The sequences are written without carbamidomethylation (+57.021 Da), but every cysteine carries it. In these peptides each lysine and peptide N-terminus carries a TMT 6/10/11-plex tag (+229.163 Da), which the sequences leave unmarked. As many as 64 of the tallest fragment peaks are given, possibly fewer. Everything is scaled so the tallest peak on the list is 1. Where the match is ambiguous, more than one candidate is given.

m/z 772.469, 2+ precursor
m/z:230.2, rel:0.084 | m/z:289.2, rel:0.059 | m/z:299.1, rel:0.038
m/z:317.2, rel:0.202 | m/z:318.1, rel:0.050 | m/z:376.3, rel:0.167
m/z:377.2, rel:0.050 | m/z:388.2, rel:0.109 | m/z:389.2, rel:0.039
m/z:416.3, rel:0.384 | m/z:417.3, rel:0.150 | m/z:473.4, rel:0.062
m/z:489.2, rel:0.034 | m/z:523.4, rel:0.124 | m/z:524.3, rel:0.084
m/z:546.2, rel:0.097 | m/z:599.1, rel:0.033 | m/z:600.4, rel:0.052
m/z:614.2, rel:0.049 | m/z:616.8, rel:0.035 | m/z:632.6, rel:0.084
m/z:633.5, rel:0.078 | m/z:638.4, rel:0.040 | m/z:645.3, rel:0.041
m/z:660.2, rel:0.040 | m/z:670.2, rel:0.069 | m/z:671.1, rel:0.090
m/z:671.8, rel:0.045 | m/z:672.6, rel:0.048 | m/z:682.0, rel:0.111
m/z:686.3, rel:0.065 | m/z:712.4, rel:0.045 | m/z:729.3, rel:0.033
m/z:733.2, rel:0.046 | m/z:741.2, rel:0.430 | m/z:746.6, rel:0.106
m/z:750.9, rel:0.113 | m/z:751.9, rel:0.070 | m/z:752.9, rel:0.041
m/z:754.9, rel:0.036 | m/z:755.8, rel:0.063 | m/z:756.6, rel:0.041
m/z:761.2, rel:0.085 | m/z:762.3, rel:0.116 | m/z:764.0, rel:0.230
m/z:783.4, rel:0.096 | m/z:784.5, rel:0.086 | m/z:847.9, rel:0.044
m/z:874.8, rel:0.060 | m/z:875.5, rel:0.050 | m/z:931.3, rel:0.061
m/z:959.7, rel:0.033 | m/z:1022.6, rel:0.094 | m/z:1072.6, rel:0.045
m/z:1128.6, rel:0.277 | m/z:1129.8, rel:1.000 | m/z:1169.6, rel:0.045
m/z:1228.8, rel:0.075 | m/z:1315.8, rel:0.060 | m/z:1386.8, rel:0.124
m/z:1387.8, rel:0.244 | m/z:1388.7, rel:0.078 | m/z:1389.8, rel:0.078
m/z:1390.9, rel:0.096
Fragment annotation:
  376.3 y1+
  523.4 y2+
  783.4 y4+
  1128.6 y7+
  317.2 b1+
  416.3 b2+
  289.2 a1+
  388.2 a2+
  377.2 y1+ iso1
  417.3 b2+ iso1
Rank 1: SVPTFLFFK, probability 0.99
Calculated monoisotopic mass: 1542.9216 Da
Cleavages seen: 5 of 8
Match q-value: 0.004
From protein: Glutaredoxin-3 (GLRX3, O76003)
Position in protein: 84-92
Precursor neutral mass: 1542.923 Da
Cleavage: one end was not made by the enzyme
Order not fixed by the main ion series: P3-F5, L6-F7

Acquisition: Origin (species): Homo sapiens. Recorded for this sample: material: bronchoalveolar lavage fluid supernatant; mixed groups: active TB pretreatment and end of treatment in one TMT set; extract: albumin and IgG depleted, C18 StageTip fractionated peptides; fraction: fraction 10. The proteins underwent trypsin digestion. Fragment spectra were generated by CID and measured on Orbitrap Fusion Lumos. Fragment m/z values are accurate only to about 0.5.